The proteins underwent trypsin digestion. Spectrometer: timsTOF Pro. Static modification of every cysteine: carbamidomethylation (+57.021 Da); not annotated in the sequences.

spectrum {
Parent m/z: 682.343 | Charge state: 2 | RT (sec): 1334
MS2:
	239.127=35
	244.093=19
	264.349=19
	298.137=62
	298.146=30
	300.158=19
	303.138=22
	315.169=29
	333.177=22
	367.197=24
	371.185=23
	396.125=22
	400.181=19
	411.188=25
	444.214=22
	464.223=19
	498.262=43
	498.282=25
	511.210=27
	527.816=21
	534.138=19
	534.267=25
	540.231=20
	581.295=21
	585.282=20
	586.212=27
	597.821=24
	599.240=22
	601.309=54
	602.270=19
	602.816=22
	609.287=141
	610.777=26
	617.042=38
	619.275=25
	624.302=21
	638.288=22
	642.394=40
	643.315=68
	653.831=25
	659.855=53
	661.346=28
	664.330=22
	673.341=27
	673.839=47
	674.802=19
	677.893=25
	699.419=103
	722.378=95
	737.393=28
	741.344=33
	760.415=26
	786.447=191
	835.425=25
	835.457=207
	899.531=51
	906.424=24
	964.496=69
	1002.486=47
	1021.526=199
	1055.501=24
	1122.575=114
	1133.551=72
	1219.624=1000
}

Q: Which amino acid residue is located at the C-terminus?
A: K (lysine).

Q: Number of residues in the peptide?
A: Its length is 13 residues.

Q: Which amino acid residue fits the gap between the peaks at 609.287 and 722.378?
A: Measured gap 113.091 versus residue mass 113.084: a match to leucine or isoleucine (L/I).

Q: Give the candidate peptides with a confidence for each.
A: GSPTGELIFEDAK 99%

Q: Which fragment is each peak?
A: 300.158 -> int. GEL, 315.169 -> y3-H2O, 333.177 -> y3, 400.181 -> b5, 444.214 -> y4-H2O, 511.210 -> b6-H2O, 601.309 -> y11-H2O++, 609.287 -> y5, 624.302 -> b7-H2O, 653.831 -> y12++, 673.341 -> precursor-H2O++, 673.839 -> precursor-NH3++, 722.378 -> y6, 737.393 -> b8-H2O, 835.457 -> y7, 964.496 -> y8, 1021.526 -> y9, 1122.575 -> y10, 1219.624 -> y11

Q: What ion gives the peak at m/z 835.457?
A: The peak at m/z 835.457 is y7: the last 7 residues (LIFEDAK), charge 1+.

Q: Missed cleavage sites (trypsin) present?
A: No missed cleavages.

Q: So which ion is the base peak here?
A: Ion y11 is the peak at m/z 1219.624: the last 11 residues (PTGELIFEDAK), charge 1+.

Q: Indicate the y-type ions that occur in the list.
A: y3, y5, y6, y7, y8, y9, y10, y11 and y12.